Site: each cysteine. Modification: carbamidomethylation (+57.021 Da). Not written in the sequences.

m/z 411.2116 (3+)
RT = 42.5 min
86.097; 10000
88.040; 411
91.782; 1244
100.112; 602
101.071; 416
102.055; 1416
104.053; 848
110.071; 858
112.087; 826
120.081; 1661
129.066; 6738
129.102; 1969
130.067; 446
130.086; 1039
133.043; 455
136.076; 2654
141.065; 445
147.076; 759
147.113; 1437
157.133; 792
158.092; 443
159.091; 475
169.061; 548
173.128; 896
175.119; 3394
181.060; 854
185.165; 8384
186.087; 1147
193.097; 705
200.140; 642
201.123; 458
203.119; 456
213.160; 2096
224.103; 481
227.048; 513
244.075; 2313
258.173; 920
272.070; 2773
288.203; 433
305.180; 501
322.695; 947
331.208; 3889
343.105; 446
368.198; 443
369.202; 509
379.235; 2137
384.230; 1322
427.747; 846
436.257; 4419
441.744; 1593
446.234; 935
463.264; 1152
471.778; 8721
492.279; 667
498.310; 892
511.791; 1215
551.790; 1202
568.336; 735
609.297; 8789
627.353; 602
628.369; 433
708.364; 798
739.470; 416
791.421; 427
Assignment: ECANIEALRR
Match confidence: 0.99
Modified residues: only the fixed ones; Formula: C49H86N18O17S; Calculated monoisotopic mass: 1230.6139 Da; Intensity explained: 39%; Protein: 5,6-dihydroxyindole-2-carboxylic acid oxidase (Tyrp1, P07147); Location: 29-38; Protein's organism: Mus musculus; Stretches of unproven order: A7-R9
Ion assignments:
mz,ion
86.097,imm(L/I)
102.055,a1
112.087,imm(R-NH3)
133.043,imm(C(cam))
158.092,y1-NH3
175.119,y1
258.173,y4^2
272.070,b2-H2O
322.695,y5^2
343.105,b3-H2O
368.198,y9^3
379.235,y6^2
427.747,y7-NH3^2
436.257,y7^2
463.264,y8-NH3^2
471.778,y8^2
498.310,y4-NH3
551.790,y9^2
627.353,y5-NH3

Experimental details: In terms of species, the sample is from Mus musculus. The sample: material: retina; genotype: Pde6b rd10 homozygous; health: retinitis pigmentosa model; time: postnatal day 38; setting: dark rearing to postnatal day 28, then cyclic light rearing for 9 days; sex: male. Digest: trypsin. The spectra come from Q Exactive, and fragmentation was by HCD.